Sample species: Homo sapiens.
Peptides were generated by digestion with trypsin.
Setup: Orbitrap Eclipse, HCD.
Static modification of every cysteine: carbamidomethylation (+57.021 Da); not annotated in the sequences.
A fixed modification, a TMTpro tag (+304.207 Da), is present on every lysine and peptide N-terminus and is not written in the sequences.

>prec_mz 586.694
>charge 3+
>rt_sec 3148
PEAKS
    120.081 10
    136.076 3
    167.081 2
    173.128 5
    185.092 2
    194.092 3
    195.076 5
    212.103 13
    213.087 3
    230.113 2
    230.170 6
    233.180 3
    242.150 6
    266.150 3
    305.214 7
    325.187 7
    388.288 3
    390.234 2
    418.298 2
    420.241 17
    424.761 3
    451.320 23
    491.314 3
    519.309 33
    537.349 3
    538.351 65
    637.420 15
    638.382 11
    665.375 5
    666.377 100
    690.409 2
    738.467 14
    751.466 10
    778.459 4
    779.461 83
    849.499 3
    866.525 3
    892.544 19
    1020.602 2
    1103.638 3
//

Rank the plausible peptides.
DVFIIQTVSK
How sure: 99%
Not ruled out: none

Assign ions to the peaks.
m/z 666.377: b3
m/z 779.461: b4
m/z 538.351: y2
m/z 519.309: b2
m/z 451.320: y1
m/z 892.544: b5
m/z 420.241: b1
m/z 637.420: y3
m/z 738.467: y4
m/z 212.103: int(QT-H2O)
m/z 638.382: a3
m/z 751.466: a4
m/z 120.081: imm. F
m/z 305.214: cleaved tag
m/z 242.150: int(IQ)
m/z 849.499: y5-NH3
m/z 491.314: a2
m/z 424.761: y5-H2O^2+
m/z 866.525: y5
m/z 1103.638: b7-H2O
m/z 230.113: int(QT)
m/z 1020.602: b6